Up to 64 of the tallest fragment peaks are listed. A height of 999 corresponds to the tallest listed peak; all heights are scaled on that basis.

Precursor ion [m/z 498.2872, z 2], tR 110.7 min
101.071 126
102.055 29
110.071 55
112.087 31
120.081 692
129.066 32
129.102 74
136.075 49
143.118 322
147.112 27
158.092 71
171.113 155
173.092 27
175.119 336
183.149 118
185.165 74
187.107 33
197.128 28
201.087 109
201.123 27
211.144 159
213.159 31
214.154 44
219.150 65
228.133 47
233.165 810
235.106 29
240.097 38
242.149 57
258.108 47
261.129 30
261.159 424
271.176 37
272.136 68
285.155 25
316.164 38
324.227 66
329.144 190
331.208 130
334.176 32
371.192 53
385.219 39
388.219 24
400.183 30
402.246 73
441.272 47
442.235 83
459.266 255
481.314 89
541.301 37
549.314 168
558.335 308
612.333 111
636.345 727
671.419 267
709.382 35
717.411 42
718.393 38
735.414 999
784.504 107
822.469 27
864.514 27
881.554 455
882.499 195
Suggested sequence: LFVSFLNR
Match confidence: near certain
Elemental formula: C48H74N12O11
Mass error: -0.2 ppm
Share of listed intensity explained: 52%
Cleavages seen: 5 of 7
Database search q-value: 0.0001
Taxon: Mus musculus
Observed mass: 994.560 Da
Interpreted peaks: 735.414 y6; 233.165 a2; 636.345 y5; 120.081 imm F; 261.159 b2; 175.119 y1; 549.314 y4; 402.246 y3; 158.092 y1-NH3; 272.136 y2-NH3; 228.133 int. LN; 385.219 y3-NH3; 718.393 y6-NH3; 316.164 int. FVS-H2O; 187.107 int. VS; 334.176 int. FVS; 112.087 imm R-NH3; 235.106 int. SF
Another precursor seems to contribute: AVAEQIPLLVQGVR (3+, m/z 498.30): 171.113 b2; 242.149 b3; 331.208 y3; 371.192 b4; 459.266 y4; 558.335 y5; 612.333 b6; 671.419 y6; 709.382 b7; 784.504 y7; 822.469 b8; 881.554 y8

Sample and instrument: Sample source (organism): Mus musculus. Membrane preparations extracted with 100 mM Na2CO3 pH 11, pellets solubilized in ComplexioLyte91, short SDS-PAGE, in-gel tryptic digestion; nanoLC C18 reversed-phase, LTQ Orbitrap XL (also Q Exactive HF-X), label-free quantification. Sample conditions: genotype: wild type; material: bladder; extract: integral membrane fraction (carbonate-extracted); time: adult. Proteins were subjected to digestion with trypsin.